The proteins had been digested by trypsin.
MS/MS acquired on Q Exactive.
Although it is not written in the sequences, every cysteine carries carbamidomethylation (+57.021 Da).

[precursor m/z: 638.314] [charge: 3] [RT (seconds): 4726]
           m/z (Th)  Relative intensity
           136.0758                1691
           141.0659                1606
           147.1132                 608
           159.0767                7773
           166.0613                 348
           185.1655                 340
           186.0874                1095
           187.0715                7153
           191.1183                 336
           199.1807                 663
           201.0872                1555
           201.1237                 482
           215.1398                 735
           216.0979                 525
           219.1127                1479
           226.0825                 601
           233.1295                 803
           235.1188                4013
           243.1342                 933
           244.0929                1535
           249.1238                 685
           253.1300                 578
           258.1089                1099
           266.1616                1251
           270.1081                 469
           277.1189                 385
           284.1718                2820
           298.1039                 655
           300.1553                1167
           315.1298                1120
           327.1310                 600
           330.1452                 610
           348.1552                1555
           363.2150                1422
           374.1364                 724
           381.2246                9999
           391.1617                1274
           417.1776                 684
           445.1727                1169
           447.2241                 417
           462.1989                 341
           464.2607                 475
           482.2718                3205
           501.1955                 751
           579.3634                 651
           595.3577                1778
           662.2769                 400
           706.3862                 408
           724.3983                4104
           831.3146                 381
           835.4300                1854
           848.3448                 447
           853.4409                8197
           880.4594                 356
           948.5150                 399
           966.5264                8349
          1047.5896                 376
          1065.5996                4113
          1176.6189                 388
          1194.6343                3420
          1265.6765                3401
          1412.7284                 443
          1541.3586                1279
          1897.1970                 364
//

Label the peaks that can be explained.
147.11  y1
159.08  a2
186.09  internal AN
187.07  b2
191.12  y3^2
201.09  internal AE
215.14  internal IT
216.10  internal NE-CO
219.11  internal FA
226.08  internal NE-H2O
233.13  y4-NH3^2
235.12  internal PH
243.13  internal IE
244.09  internal NE
249.12  internal EF-CO
258.11  b3
266.16  y2-H2O
277.12  internal EF
284.17  y2
300.16  internal AEV
315.13  internal ANE
330.15  internal EFA-H2O
348.16  internal EFA
363.22  y3-H2O
381.22  y3
391.16  internal NEF
447.22  internal FAEV
462.20  internal ANEF
464.26  y4-H2O
482.27  y4
501.20  b5
595.36  y5
706.39  y6-H2O
724.40  y6
831.31  b8-NH3
835.43  y7-H2O
848.34  b8
853.44  y7
948.52  y8-H2O
966.53  y8
1047.59  y9-H2O
1065.60  y9
1176.62  y10-H2O
1194.63  y10
1265.68  y11
1412.73  y12

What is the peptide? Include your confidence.
DAANEFAEVIEEITPHK (near certain, 99%)